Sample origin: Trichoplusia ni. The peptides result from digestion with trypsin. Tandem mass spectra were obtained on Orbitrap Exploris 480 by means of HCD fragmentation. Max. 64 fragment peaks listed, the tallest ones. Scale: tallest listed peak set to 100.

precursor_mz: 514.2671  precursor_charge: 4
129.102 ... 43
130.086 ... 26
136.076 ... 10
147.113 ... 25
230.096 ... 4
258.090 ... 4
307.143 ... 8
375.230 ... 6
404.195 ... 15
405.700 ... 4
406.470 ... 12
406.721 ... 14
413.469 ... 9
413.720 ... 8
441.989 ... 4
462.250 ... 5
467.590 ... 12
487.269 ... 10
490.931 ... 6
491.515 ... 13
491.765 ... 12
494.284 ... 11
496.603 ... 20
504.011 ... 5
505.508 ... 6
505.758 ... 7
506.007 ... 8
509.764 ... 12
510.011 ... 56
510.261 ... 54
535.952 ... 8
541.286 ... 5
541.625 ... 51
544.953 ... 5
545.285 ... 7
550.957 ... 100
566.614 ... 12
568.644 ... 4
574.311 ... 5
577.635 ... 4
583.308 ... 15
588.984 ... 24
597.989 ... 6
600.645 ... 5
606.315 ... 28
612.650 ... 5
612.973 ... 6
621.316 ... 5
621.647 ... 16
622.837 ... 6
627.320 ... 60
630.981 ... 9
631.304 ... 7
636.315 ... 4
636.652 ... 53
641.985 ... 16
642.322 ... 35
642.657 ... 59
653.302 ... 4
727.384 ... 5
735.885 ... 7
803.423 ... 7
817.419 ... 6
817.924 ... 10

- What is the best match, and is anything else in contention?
  LSRHVRTHAGERSYPC(cam)K
Match confidence: 0.99

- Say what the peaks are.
  550.957: b14+++
510.011: precursor-NH3++++
510.261: precursor-NH3++++ 13C
636.652: b16+++
129.102: y1-H2O
130.086: y1-NH3
147.113: y1
496.603: b13+++
404.195: y3
583.308: b15+++
467.590: b12+++
509.764: precursor-H2O++++
566.614: y14+++
494.284: b4
817.924: b14-NH3++ 13C
136.076: imm Y
307.143: y2
735.885: b13-NH3++
817.419: b14-NH3++
622.837: b11++
375.230: b6++
653.302: y11++
405.700: y6++

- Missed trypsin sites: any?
  Cleavage was missed after R3, R6 and R12, for a total of 3.

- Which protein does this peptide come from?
  RE1-silencing transcription factor-like isoform X4 (LOC113493546, A0A7E5VGK3), residues 352 to 368.

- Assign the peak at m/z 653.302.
  Peak at m/z 653.302, assigned y11++: the last 11 residues (THAGERSYPCK), charge 2+.